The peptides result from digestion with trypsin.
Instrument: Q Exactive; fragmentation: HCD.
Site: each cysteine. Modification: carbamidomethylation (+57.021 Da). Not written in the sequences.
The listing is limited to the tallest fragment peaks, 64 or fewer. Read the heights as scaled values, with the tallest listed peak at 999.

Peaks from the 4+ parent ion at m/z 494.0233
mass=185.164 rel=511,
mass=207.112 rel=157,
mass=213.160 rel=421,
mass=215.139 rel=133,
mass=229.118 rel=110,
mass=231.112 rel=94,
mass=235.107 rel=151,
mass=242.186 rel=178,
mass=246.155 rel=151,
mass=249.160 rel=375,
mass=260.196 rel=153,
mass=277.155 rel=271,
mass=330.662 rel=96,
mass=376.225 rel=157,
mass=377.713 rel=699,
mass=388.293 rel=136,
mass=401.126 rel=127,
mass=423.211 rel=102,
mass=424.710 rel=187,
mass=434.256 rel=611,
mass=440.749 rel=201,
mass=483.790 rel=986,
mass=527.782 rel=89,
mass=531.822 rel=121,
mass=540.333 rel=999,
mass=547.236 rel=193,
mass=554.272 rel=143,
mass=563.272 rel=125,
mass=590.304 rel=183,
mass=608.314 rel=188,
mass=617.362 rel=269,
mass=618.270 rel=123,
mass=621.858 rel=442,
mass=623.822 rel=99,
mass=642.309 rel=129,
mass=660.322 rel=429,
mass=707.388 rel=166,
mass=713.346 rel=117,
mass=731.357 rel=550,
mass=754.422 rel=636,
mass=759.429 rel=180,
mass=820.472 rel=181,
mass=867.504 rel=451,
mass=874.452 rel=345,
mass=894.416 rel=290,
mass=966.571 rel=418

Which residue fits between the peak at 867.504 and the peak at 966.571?
It works out to 99.067, which fits valine (V) (residue mass 99.068).

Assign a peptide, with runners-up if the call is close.
#1 LKESSDAYIVIHNDKIK - secure

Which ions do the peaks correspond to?
internal IV-CO (185.16) | internal AY-CO (207.11) | internal IV (213.16) | internal AY (235.11) | b_2 (242.19) | internal YI-CO (249.16) | y_2 (260.20) | internal YI (277.16) | b_6²⁺ (330.66) | internal YIV (376.23) | y_6²⁺ (377.71) | y_3 (388.29) | y_7²⁺ (434.26) | y_8²⁺ (483.79) | y_9-NH3²⁺ (531.82) | y_9²⁺ (540.33) | y_5 (617.36) | y_10²⁺ (621.86) | b_6-H2O (642.31) | b_6 (660.32) | b_7-H2O (713.35) | b_7 (731.36) | y_6 (754.42) | y_7 (867.50) | b_8 (894.42) | y_8 (966.57)

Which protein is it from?
Cell division protein FtsZ (ftsZ, O66809), residues 150 to 166.

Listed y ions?
y2, y3, y5, y6, y7, y8, y9 and y10.

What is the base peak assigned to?
The peak at m/z 540.333 is assigned to y_9²⁺, which represents the last 9 residues (IVIHNDKIK), charge 2+.

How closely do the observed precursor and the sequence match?
A theoretical m/z of 494.0230 puts the error at +0.6 ppm.